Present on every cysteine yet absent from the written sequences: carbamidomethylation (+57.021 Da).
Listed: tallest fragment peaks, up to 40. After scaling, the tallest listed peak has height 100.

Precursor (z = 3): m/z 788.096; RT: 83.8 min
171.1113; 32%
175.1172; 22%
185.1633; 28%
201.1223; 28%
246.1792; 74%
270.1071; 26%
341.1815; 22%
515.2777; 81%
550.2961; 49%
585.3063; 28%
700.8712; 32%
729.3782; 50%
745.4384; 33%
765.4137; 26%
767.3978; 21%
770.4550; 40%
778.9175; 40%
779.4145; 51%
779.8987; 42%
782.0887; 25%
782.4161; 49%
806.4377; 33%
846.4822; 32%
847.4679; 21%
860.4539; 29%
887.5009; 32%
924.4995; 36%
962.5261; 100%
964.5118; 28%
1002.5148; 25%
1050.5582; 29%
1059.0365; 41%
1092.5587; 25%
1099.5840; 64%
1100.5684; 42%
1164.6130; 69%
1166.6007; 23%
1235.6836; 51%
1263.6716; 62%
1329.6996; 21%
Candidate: GRYLLAATFGNVHGVYKPGN[Deamidated]VK
ID confidence: 98%
Molecular formula: C109H168N30O29
Calculated mass: 2361.2593 Da
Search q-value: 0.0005
Neutral mass: 2361.266 Da
Residues whose order the peaks leave open: G1-A7, F9-G10, P18-N20, V21-K22
What each peak is:
962.5261,y9
515.2777,y5
246.1792,y2
1164.6130,b11
1099.5840,y10
1263.6716,b12
779.4145,b15^2+ 13C
1235.6836,a12
729.3782,b14^2+
550.2961,y10^2+
782.4161,parent-NH3^3+
1059.0365,b20^2+
778.9175,b15^2+
924.4995,b17^2+
806.4377,y7
745.4384,b7
846.4822,b8
700.8712,b13^2+
860.4539,b16^2+
1050.5582,b10
964.5118,b18-NH3^2+
270.1071,PGN[Deamidated] internal
782.0887,parent-H2O^3+

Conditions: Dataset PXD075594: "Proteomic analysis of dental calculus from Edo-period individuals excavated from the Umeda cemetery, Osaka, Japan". Palaeoproteomic analysis of dental calculus from premodern commoners buried in an urban cemetery, used to identify dietary proteins and assess the accessibility of food items. Calculus from each individual was extracted separately, and EDTA and pellet fractions were analysed by LC-MS/MS alongside bone collagen stable isotope analysis. Digest: trypsin. Fragmentation by HCD; spectra measured on Q Exactive Plus.